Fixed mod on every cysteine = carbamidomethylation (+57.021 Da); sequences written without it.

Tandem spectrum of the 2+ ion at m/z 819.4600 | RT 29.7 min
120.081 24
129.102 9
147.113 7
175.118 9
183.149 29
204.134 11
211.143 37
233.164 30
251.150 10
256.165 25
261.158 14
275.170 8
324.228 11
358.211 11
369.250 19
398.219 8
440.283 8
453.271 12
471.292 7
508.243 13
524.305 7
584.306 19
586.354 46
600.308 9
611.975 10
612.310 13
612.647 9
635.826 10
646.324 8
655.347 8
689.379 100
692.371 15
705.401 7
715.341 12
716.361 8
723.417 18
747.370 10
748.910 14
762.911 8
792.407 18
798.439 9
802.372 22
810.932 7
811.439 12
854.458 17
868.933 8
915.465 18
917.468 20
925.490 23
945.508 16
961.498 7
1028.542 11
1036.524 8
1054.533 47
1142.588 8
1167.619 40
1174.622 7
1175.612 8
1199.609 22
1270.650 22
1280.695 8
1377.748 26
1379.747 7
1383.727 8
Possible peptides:
* LFPLIQ(deam)AMHPTLAGK (confidence 0.99)
Mods: deamidation on Q6
Elemental formula: C77H124N18O19S
Precursor mass error: +2.7 ppm
Measured neutral mass: 1636.905 Da
Order not fixed by the main ion series: P10-L12
Labelled peaks: 689.379 is y13^2, 1054.533 is y10, 586.354 is y6, 1167.619 is y11, 211.143 is internal-PL, 233.164 is a2, 183.149 is internal-PL-28, 1377.748 is y13, 120.081 is Imm-F, 925.490 is y9, 584.306 is y11^2, 723.417 is y7, 854.458 is y8, 261.158 is b2, 453.271 is internal-PLIQ(deam), 811.439 is parent-17^2 13C, 358.211 is b3, 324.228 is internal-PLI, 204.134 is y2, 129.102 is y1-18, 275.170 is y3, 762.911 is y14^2, 655.347 is internal-PLIQ(deam)AM, 1036.524 is y10-18, 1280.695 is y12, 471.292 is b4, 147.113 is y1, 705.401 is y7-18, 810.932 is parent-17^2, 524.305 is internal-PLIQ(deam)A

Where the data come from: Organism: Homo sapiens. Method-development study that tests isoelectric focusing of peptides on immobilized pH gradient (IPG) strips as a first fractionation dimension for deep shotgun proteomics of HEK293 cells. Different strip types, strip cutting schemes (e.g. 6 versus 24 pieces), peptide loads (25 µg, 250 µg, 1 mg) and elution steps were compared, with unfractionated digests as reference. Sample details: run type: fraction series; strain: HEK293; material: cells; fraction: 22. The digest was prepared with trypsin. Acquired with HCD fragmentation.